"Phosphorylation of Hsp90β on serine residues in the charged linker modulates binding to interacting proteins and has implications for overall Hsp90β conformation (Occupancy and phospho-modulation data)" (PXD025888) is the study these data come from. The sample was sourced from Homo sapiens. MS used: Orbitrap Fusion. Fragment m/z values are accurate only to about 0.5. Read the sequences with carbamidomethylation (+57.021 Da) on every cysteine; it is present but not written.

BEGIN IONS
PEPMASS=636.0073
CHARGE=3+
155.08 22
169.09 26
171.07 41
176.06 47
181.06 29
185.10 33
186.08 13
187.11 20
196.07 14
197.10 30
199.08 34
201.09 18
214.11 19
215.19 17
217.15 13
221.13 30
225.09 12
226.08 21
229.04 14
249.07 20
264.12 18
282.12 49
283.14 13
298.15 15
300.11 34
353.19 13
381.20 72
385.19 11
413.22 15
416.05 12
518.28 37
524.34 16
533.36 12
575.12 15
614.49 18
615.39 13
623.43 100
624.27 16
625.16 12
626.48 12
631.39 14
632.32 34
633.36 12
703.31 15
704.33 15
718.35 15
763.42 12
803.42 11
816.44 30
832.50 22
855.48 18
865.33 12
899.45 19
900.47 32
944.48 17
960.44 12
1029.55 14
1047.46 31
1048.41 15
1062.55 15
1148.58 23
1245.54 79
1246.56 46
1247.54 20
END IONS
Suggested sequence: FTPTTLPTSQNSIHPVR(+10.01)
Confidence: 0.99
Competing matches: none
Modifications: a heavy SILAC label on R17 | Precursor mass error: +0.9 ppm | Matched intensity: 40% | Bonds covered: 11 of 16 | Source protein: PHD finger protein 21A (PHF21A, Q96BD5) | Location: 269-285 | Organism: Homo sapiens | Precursor neutral mass: 1905.000 Da | Residues whose order the peaks leave open: F1-T2, P3-L6, P15-V16
Peak identities:
mz,ion
185.10,y(1)
381.20,y(3)
518.28,y(4)
631.39,y(5)
718.35,y(6)
832.50,y(7)
960.44,y(8)
1047.46,y(9)
524.34,y(9)²⁺
1148.58,y(10)
575.12,y(10)²⁺
1245.54,y(11)
623.43,y(11)²⁺
249.07,b(2)
763.42,b(14)²⁺
1029.55,y(9)-H2O
221.13,a(2)
1048.41,y(9) M+1
1246.56,y(11) M+1